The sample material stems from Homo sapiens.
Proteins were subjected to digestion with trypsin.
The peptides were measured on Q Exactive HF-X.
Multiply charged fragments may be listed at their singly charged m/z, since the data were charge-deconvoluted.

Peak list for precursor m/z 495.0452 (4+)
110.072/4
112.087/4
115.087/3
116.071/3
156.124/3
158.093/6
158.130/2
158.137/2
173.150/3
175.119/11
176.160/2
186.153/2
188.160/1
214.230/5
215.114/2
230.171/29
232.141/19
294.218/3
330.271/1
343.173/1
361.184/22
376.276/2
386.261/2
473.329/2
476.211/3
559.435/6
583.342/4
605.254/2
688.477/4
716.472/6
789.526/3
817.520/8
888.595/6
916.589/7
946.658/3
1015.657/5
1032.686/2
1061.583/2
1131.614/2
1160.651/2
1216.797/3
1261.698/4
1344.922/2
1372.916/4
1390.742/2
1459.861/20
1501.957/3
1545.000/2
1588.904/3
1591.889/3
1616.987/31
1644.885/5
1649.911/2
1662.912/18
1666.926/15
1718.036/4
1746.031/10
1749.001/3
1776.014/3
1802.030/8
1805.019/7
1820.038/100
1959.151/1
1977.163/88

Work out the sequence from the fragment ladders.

From precursor m/z 495.0452 and charge 4+, the neutral mass comes to 1976.152 Da.

y series, reading in from the C-terminus, initial value water plus a proton (19.018):
y1 175.119: +156.101 = R
y2 232.141: +57.022 = G
y3 361.184: +129.043 = E
y4 476.211: +115.027 = D
y5 605.254: +129.043 = E
y7 1061.583: +456.329 = a gap that could be K(+229.16) + V
y8 1160.651: +99.068 = V
y9 1261.698: +101.047 = T
y10 1390.742: +129.044 = E
Interval from the last y ion to the full peptide (MH+): 586.42 = K(+229.16) with the terminal +229.16

Start at 1.007 (a proton) and follow the b series from the N-terminus:
b2 716.472: +715.465 = a gap that could be E + K(+229.16), after taking off the terminal +229.16
b3 817.520: +101.048 = T
b4 916.589: +99.069 = V
b5 1015.657: +99.068 = V
b6 1372.916: +357.259 = K(+229.16)
b7 1501.957: +129.041 = E
b8 1616.987: +115.030 = D
b9 1746.031: +129.044 = E
Mass difference, last b ion to MH+ minus H2O: 213.12 = a gap that could be G + R, or N + V

The peptide that matches is [+229.1629]-K[+229.1629]ETVVK[+229.1629]EDEGR, with a calculated mass of 1976.151 Da.

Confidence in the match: 0.99
Interpreted peaks:
175.119 → y1
232.141 → y2
361.184 → y3
476.211 → y4
605.254 → y5
1061.583 → y7
1160.651 → y8
1261.698 → y9
1390.742 → y10
294.218 → b1^2+
716.472 → b2
817.520 → b3
916.589 → b4
1015.657 → b5
1372.916 → b6
1501.957 → b7
1616.987 → b8
1746.031 → b9
158.093 → y1-17
215.114 → y2-17
343.173 → y3-18
559.435 → a1
688.477 → a2
789.526 → a3
888.595 → a4
1344.922 → a6
1718.036 → a9
1977.163 → prec
112.087 → immonium R-17
230.171 → whole tag